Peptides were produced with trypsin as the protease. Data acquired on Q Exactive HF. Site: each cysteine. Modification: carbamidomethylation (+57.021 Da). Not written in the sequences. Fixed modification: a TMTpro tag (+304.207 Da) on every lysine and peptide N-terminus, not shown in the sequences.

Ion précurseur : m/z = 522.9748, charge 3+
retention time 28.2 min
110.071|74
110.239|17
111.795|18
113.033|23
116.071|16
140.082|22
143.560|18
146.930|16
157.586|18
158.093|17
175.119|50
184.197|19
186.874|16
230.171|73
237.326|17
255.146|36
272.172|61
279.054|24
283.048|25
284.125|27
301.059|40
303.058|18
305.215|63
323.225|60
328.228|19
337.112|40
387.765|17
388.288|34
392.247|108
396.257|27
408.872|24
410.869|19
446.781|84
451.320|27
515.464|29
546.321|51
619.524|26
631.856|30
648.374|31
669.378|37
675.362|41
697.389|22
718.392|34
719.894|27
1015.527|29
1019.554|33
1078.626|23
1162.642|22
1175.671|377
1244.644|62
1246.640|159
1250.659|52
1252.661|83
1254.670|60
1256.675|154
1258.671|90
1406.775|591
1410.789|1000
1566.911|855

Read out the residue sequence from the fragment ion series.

Precursor m/z 522.9748, charge 3+, neutral mass 1565.903 Da.

y ladder, read from the C-terminal end, beginning with water plus a proton (19.018):
y1 175.119: +156.101 = R
y2 272.172: +97.053 = P
y 1078.626: +806.454 = unidentified residues
y 1175.671: +97.045 = P
Mass difference, last y ion to MH+: 391.24 = S with the terminal +304.21

b series (read from the N-terminus; start 1.007, a proton):
b1 392.247: +391.240 = S with the terminal +304.21
b3 546.321: +154.074 = possibly G + P (order not shown)
b4 675.362: +129.041 = E

b 546.321 plus y 1078.626 differs from the neutral mass plus two protons by 57.03 = G
b 675.362 plus y 272.172 differs from the neutral mass plus two protons by 620.38 = unidentified residues

From these steps alone: SPGE[620.38 Da]PR.

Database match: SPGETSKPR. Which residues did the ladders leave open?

Gap 620.38 -> TSK[+304.2071] (620.382)
The peptide's calculated mass is 1565.902 Da.

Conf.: 99%
Peak identities: 1566.911 (prec), 1175.671 (y8), 392.247 (b1), 446.781 (y5 2+), 305.215 (cleaved tag), 272.172 (y2), 546.321 (b3), 175.119 (y1), 675.362 (b4), 255.146 (y2-NH3), 648.374 (b7 2+), 396.257 (y4 2+), 1078.626 (y7), 158.093 (y1-NH3)